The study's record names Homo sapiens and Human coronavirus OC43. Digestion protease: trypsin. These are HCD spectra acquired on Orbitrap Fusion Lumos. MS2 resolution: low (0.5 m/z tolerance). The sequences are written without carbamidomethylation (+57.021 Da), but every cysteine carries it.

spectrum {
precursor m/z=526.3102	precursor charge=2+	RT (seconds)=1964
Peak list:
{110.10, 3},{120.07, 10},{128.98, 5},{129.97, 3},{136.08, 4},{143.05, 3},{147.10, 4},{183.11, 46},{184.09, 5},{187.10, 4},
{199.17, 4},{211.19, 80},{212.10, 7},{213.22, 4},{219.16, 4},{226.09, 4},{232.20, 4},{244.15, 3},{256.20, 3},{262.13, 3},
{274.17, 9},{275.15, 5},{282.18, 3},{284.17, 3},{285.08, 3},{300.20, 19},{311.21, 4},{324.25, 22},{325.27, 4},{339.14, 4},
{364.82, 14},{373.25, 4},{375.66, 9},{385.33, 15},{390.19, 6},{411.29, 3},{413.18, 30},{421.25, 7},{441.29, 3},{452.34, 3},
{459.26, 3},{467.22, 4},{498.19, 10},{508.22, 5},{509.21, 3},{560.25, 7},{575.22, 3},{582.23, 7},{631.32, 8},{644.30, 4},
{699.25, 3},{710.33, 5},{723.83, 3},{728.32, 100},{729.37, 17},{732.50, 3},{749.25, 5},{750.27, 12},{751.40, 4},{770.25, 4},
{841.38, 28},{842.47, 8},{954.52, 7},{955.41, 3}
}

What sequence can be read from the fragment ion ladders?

The 2+ precursor ion, m/z 526.3102, has neutral mass 1050.606 Da.

y ions, from the C-terminus, starting at water plus a proton (19.018):
y1 147.10: +128.08 = K/Q
y2 262.13: +115.03 = D
y3 390.19: +128.06 = K/Q
y5 560.25: +170.06 = a gap that fits A + V, or G + L/I (order open)
y6 631.32: +71.07 = A
y7 728.32: +97.00 = P
y8 841.38: +113.06 = L/I
y9 954.52: +113.14 = L/I
From: last y ion; to: whole peptide (MH+); difference: 97.09 = P

b ladder as read from the N-terminus, with a proton (1.007) as the base:
b2 211.19: +210.18 = a gap that fits L/I + P (order open)
b3 324.25: +113.06 = L/I
b4 421.25: +97.00 = P

Putting the steps together: PLLPA<170.06>(K/Q)D(K/Q). This is not a full sequence. Read L as L or I.

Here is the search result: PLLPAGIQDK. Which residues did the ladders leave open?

170.06 Da is GI, whose residues add up to 170.106.
The peptide's calculated mass is 1050.607 Da.

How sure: 99%
Peak labels:
728.32	y7+
211.19	b2+
183.11	a2+
841.38	y8+
324.25	b3+
729.37	y7+ isotope
364.82	y7++
631.32	y6+
842.47	y8+ isotope
421.25	b4+
954.52	y9+
560.25	y5+
390.19	y3+
710.33	y7-H2O+
147.10	y1+
644.30	b7-H2O+
955.41	y9+ isotope
262.13	y2+
244.15	y2-H2O+